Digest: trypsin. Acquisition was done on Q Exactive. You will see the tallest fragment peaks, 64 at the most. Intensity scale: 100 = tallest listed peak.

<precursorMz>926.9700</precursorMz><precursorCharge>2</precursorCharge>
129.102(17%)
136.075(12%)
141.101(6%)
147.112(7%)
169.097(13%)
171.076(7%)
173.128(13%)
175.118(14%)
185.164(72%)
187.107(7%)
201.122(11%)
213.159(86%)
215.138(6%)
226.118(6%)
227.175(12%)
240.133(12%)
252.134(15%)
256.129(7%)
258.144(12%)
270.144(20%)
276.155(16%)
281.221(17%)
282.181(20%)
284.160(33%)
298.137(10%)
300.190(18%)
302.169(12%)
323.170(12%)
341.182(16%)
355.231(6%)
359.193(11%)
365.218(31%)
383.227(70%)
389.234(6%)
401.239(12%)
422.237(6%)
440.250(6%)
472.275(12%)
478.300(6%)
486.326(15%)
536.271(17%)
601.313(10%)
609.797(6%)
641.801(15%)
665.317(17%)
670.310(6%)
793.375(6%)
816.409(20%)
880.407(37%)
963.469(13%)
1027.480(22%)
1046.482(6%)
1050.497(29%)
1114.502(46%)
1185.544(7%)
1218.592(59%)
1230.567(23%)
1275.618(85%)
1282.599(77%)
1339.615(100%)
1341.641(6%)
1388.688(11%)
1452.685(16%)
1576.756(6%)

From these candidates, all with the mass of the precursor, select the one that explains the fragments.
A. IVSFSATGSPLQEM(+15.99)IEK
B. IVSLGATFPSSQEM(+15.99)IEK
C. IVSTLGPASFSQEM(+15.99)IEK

C. A count of matched b and y ions gives 8 for A, 9 for B and 18 for C.

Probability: 99%
Annotation: 129.102 (y1-H2O) | 141.101 (int PA-CO) | 147.112 (y1) | 169.097 (int PA) | 185.164 (a2) | 187.107 (int VS) | 213.159 (b2) | 215.138 (int TL) | 226.118 (int GPA) | 256.129 (int PAS) | 258.144 (y2-H2O) | 276.155 (y2) | 282.181 (b3-H2O) | 284.160 (int STL-H2O) | 300.190 (b3) | 302.169 (int STL) | 359.193 (int STLG) | 383.227 (b4-H2O) | 389.234 (y3) | 401.239 (b4) | 472.275 (y4-CH4SO) | 536.271 (y4) | 601.313 (y5-CH4SO) | 641.801 (y11++) | 665.317 (y5) | 670.310 (y12++) | 793.375 (y6) | 816.409 (y7-CH4SO) | 880.407 (y7) | 963.469 (y8-CH4SO) | 1027.480 (y8) | 1114.502 (y9) | 1185.544 (y10) | 1218.592 (y11-CH4SO) | 1275.618 (y12-CH4SO) | 1282.599 (y11) | 1339.615 (y12) | 1452.685 (y13)